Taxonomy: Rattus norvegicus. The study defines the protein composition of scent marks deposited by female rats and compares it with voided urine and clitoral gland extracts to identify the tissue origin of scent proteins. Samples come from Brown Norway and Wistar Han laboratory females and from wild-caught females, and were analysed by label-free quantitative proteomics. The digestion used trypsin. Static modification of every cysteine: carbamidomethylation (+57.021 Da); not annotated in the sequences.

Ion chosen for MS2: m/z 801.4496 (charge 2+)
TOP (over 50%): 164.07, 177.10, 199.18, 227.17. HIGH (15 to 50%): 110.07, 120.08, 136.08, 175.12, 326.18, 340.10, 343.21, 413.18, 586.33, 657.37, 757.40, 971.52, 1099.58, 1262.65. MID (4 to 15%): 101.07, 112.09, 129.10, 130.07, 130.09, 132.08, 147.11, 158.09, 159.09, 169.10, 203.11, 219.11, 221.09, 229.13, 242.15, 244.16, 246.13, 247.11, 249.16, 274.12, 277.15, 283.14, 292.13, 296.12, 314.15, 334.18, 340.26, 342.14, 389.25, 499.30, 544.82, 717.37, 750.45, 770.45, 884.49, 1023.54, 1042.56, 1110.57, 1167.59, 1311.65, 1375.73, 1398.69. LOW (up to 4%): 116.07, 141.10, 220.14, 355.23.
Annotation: y1 175.12 | y3 343.21 | y5 499.30 | y6 586.33 | y7 657.37 | y8 770.45 | y9 884.49 | y10 971.52 | y11 1042.56 | y12 1099.58 | y13 1262.65 | y14 1375.73 | b2 227.17 | b3 340.26 | y1-NH3 158.09 | y2-NH3 229.13 | y3-NH3 326.18 | a2 199.18 | int(PA-CO) 141.10 | int(PA) 169.10 | int(YG) 221.09 | int(IY-CO) 249.16 | int(IY) 277.15 | int(YGA) 292.13 | int(IYG) 334.18 | Imm-R-NH3 112.09 | Imm-Y 136.08
Call: LLIYGASNLASGVPAR
Reliability: firm
Modifications: none
Formula: C72H120N20O21
Theoretical neutral mass: 1600.8937 Da
Precursor error: -5.6 ppm
Cleavages seen: 12 of 15
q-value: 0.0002
Precursor neutral mass: 1600.885 Da
Residues whose order the peaks leave open: G12-V13, P14-A15